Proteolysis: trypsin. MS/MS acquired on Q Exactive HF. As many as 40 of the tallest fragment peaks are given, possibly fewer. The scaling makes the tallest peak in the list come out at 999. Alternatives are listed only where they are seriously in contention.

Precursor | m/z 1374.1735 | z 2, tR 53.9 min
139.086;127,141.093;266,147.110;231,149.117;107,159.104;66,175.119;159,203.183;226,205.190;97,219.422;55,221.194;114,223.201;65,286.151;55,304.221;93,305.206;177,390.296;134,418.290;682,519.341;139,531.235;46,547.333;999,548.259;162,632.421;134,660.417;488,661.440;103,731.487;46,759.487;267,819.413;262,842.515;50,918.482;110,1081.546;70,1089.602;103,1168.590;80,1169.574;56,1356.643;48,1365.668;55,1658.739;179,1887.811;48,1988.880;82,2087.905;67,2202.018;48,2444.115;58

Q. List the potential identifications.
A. (itraq8)-LEIVTNDSGC(cam)WSYVGTIGGMQR (confidence 99%)

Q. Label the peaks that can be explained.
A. 175.119: y_1; 286.151: y_2-17; 390.296: a_1; 418.290: b_1; 519.341: a_2; 531.235: y_5-17; 547.333: b_2; 548.259: y_5; 632.421: a_3; 660.417: b_3; 759.487: b_4; 819.413: y_8; 842.515: b_5-18; 918.482: y_9; 1081.546: y_10; 1089.602: b_7; 1168.590: y_11; 1365.668: parent-17^2; 1658.739: y_15; 1887.811: y_17; 1988.880: y_18; 2087.905: y_19

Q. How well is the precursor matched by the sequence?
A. Since the calculated m/z is 1374.1753, the error works out to -1.3 ppm.

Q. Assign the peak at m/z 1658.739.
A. The peak at m/z 1658.739 is assigned to y_15, which represents the last 15 residues (SGCWSYVGTIGGMQR), charge 1+.

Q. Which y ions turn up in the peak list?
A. y1, y5, y8, y9, y10, y11, y15, y17, y18 and y19.